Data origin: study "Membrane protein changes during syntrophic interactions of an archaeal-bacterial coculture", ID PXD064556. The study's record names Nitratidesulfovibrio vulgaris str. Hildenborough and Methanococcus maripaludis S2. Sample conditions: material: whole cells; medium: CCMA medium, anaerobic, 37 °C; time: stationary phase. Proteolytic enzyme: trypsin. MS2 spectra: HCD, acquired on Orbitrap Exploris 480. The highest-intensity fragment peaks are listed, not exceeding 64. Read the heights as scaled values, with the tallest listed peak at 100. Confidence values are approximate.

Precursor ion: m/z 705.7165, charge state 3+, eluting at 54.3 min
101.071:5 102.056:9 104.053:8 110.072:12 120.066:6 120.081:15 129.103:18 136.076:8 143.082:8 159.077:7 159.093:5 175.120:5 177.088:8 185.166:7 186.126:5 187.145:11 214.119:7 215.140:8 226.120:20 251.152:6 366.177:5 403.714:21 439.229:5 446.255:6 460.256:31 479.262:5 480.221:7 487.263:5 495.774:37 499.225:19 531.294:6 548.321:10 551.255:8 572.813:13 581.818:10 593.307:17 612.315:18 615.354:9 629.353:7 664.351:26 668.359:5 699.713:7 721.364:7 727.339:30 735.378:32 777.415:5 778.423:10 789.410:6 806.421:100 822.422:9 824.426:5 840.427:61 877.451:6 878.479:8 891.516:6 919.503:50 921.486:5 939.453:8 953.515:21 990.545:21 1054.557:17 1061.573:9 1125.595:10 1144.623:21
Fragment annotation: 120.066 [y1] | 177.088 [y2] | 499.225 [y5] | 612.315 [y6] | 727.339 [y7] | 840.427 [y8] | 953.515 [y9] | 1054.557 [y10] | 1125.595 [y11] | 214.119 [b2] | 480.221 [b4] | 593.307 [b5] | 664.351 [b6] | 735.378 [b7] | 806.421 [b8] | 403.714 [b8++] | 919.503 [b9] | 460.256 [b9++] | 990.545 [b10] | 495.774 [b10++] | 1061.573 [b11] | 531.294 [b11++] | 581.818 [b12++] | 102.056 [y1-H2O] | 159.077 [y2-H2O] | 822.422 [y8-H2O] | 878.479 [y18-NH3++] | 487.263 [b10-NH3++] | 1144.623 [b12-H2O] | 572.813 [b12-H2O++] | 629.353 [b13-H2O++] | 186.126 [a2] | 778.423 [a8] | 699.713 [parent-H2O+++] | 143.082 [internal AA] | 187.145 [internal TI-CO] | 215.140 [internal TI] | 251.152 [internal HL] | 366.177 [internal VEH] | 479.262 [internal VEHL] | 101.071 [imm. Q] | 110.072 [imm. H]
Possible identities:
1. NVEHLAAAIAATILDLHGQGT (near certain, 99%)
Modifications: none
Formula: C92H151N27O30
Calculated mass: 2114.1120 Da
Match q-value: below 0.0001
Protein's organism: Nitratidesulfovibrio vulgaris